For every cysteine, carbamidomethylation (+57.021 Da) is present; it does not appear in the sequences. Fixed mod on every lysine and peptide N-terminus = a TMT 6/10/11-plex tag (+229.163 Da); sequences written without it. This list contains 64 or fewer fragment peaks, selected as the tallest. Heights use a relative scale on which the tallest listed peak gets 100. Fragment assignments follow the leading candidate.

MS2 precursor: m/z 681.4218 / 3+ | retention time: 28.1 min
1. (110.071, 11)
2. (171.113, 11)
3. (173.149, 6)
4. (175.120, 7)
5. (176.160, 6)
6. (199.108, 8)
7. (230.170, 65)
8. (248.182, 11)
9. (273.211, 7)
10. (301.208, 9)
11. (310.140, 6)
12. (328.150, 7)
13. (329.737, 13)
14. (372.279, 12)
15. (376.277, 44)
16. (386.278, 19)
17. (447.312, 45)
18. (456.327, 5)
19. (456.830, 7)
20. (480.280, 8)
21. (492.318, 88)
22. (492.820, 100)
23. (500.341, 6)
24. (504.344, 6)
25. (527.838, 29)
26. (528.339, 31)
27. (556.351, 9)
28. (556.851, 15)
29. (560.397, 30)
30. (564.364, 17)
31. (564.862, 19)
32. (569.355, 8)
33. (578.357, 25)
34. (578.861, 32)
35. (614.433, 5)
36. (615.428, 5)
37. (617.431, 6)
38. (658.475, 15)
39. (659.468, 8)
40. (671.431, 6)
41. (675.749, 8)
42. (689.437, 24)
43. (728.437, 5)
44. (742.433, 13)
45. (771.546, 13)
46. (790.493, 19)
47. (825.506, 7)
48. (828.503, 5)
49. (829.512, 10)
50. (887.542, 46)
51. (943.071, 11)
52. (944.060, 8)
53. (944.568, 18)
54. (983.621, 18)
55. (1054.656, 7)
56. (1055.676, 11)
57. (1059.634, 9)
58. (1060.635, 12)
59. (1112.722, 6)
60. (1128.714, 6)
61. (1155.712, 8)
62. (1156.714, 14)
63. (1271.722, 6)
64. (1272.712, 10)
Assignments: 376.277 (y1 +K), 447.312 (y2 +A), 560.397 (y3 +L), 689.437 (y4 +E), 790.493 (y5 +T), 887.542 (y6 +P), 1059.634 (y8 +AT), 1271.722 (y10 +PD), 301.208 (b1 +A), 658.475 (b2 +K), 329.737 (b2^2+), 771.546 (b3 +L), 386.278 (b3^2+), 983.621 (b5 +PD), 492.318 (b5^2+), 1054.656 (b6 +A), 527.838 (b6^2+), 1155.712 (b7 +T), 578.357 (b7^2+), 671.431 (y4-18), 569.355 (b7-18^2+), 273.211 (a1), 675.749 (p-17^3+), 171.113 (internal-TP-28), 199.108 (internal-TP), 310.140 (internal-PTE-18), 328.150 (internal-PTE), 230.170 (tag ion), 492.820 (b5^2+ M+1), 528.339 (b6^2+ M+1), 578.861 (b7^2+ M+1), 1060.635 (y8 M+1)
Proposed sequence: AKLPDATPTELAK [very strong]
Modified residues: only the fixed ones
Intensity explained: 72%
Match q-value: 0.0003
Order taken from the database: P4-D5

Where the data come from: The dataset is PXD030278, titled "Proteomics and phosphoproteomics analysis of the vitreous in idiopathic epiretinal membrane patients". The sample material stems from Homo sapiens. Sample conditions: material: vitreous humor. The protein sample was treated with trypsin for digestion. Setup: Orbitrap Exploris 480, HCD.